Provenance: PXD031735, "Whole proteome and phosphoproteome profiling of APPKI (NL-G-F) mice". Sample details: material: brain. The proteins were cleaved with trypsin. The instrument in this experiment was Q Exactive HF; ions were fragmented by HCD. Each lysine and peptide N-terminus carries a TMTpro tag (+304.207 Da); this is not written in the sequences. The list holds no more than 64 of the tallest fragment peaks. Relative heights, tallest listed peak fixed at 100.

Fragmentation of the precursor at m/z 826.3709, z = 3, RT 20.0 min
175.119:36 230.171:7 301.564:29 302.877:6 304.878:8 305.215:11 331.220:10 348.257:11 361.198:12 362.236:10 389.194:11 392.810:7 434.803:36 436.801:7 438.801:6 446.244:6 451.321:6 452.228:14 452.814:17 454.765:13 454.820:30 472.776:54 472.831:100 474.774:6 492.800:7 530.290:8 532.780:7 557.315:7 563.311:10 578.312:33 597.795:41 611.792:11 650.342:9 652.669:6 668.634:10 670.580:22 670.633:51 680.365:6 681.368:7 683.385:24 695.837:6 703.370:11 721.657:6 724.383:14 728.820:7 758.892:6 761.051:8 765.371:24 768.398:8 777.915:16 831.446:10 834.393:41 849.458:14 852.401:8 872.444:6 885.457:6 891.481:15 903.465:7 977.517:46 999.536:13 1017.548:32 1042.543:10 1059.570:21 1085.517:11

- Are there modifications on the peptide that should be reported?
  Yes: phosphorylation on S6 and phosphorylation on S16.

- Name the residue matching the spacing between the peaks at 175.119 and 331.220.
  The interval measures 156.101 and matches arginine (R), residue mass 156.101.

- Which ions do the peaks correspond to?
  y1: 175.119
tag ion: 305.215
y2: 331.220
b1: 362.236
internal PPGH: 389.194
y8-H3PO4(2+): 446.244
y10-H3PO4(2+): 530.290
y4: 557.315
b3: 563.311
b10-H3PO4(2+): 611.792
b4: 650.342
b12-H3PO4(2+): 695.837
y14-H3PO4(2+): 724.383
b5: 765.371
b6-H3PO4: 834.393
y8-H3PO4: 891.481
y10-H3PO4: 1059.570
b9-H3PO4: 1085.517

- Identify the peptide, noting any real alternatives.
  GSNSDS(ph)PPGHPAPAPS(ph)PERR (confidence 0.99)

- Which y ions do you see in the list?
  y1, y2 and y4.